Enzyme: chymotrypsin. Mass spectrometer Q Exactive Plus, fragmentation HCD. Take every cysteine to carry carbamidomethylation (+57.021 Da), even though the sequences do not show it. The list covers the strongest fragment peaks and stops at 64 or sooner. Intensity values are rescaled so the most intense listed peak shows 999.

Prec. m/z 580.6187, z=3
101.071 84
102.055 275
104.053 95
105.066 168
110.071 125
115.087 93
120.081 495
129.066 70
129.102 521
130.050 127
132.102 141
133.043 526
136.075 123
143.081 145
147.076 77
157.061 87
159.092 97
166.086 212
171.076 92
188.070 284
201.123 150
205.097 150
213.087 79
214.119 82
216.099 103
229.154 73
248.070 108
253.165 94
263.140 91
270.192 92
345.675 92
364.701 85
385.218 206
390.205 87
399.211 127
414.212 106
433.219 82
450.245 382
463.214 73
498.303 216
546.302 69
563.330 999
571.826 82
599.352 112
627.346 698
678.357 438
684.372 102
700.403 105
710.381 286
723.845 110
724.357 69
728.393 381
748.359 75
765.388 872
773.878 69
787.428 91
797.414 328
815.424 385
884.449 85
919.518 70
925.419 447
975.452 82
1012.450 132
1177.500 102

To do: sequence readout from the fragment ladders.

The neutral mass is 1738.834 Da for the 3+ precursor at m/z 580.6187.

y ions read from the C-terminal end; the starting point is water plus a proton (19.018):
y1 166.086: +147.068 = F
y3 450.245: +284.159 = perhaps Q + R (order unknown)
y4 563.330: +113.085 = L/I
y5 678.357: +115.027 = D
y6 765.388: +87.031 = S
y7 925.419: +160.031 = C(+57.02)
y8 1012.450: +87.031 = S
Delta mass, final y ion to intact peptide (MH+): 727.39 = a stretch of undetermined residues

b ladder (N-terminus first), start = proton (1.007):
b2 270.192: +269.185 = perhaps L/I + R (order unknown)
b3 385.218: +115.026 = D
b4 498.303: +113.085 = L/I
b5 627.346: +129.043 = E
b6 728.393: +101.047 = T
b7 815.424: +87.031 = S
b8 975.452: +160.028 = C(+57.02)

Partial sequence: [gap 269.185]DLETSCSDL[gap 284.159]F. Any L could be I.

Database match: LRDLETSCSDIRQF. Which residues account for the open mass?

269.185: LR, 269.185 by calculation
284.159: RQ, 284.160 by calculation
The whole peptide comes to 1738.831 Da, against 1738.834 measured.

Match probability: 0.99
Fragment annotation: imm. Q (101.07); imm. E (102.06); imm. F (120.08); imm. C(cam) (133.04); y1 (166.09); internal SC (248.07); b2-NH3 (253.17); b2 (270.19); b6++ (364.70); b3 (385.22); b7-H2O++ (399.21); y3-NH3 (433.22); y3 (450.25); y7++ (463.21); b4 (498.30); y4-NH3 (546.30); y4 (563.33); a5 (599.35); b5 (627.35); y5 (678.36); b6-H2O (710.38); b6 (728.39); y6-NH3 (748.36); y6 (765.39); a7 (787.43); b7-H2O (797.41); b7 (815.42); y7 (925.42); b8 (975.45); y8 (1012.45)